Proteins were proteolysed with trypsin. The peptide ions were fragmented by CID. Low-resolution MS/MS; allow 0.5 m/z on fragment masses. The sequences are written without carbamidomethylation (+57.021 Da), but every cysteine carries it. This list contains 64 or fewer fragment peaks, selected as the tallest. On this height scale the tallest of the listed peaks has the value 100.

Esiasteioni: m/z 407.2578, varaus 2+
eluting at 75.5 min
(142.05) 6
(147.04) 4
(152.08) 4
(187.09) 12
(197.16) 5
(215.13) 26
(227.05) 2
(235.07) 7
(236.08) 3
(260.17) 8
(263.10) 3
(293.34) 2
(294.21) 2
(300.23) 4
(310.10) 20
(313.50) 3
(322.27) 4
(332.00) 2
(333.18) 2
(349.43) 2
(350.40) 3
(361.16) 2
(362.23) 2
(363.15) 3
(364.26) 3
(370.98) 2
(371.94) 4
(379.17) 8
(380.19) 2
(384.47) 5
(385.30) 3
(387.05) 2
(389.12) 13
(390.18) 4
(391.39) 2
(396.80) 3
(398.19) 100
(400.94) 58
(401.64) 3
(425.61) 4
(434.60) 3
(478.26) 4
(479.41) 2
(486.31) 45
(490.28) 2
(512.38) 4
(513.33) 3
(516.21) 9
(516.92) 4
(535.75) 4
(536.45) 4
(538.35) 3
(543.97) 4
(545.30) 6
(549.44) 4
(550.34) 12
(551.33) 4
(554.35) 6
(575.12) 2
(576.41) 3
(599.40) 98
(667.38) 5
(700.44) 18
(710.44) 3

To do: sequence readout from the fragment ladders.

A neutral mass of 812.501 Da follows from the precursor at m/z 407.2578 with charge 2+.

y series, reading in from the C-terminus, initial value water plus a proton (19.018):
y1 147.04: +128.02 = K/Q
y2 260.17: +113.13 = L/I
y3 389.12: +128.95 = E
y4 486.31: +97.19 = P
y5 599.40: +113.09 = L/I
y6 700.44: +101.04 = T
Intact peptide (MH+) less the final y ion: 113.07 = L/I

b ladder from the N-terminus, baseline proton = 1.007:
b2 215.13: +214.12 = a gap (could be D + V, or L/I + T, in either order)
b(n) 554.35: +339.22 = an unread stretch
b(n) 667.38: +113.03 = L/I
Difference between MH+ less water and the last b ion: 128.12 = K/Q

LTLPELK, calculated mass 812.501 Da, is the peptide that was matched. Caveat: nothing in these steps tells L from I or K from Q.

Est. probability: 99%
Annotated peaks:
147.04 y1
187.09 a2
197.16 b2-H2O
215.13 b2
260.17 y2
310.10 b3-H2O
389.12 y3
390.18 y3 M+1
398.19 precursor-H2O++
486.31 y4
554.35 b5
599.40 y5
667.38 b6
700.44 y6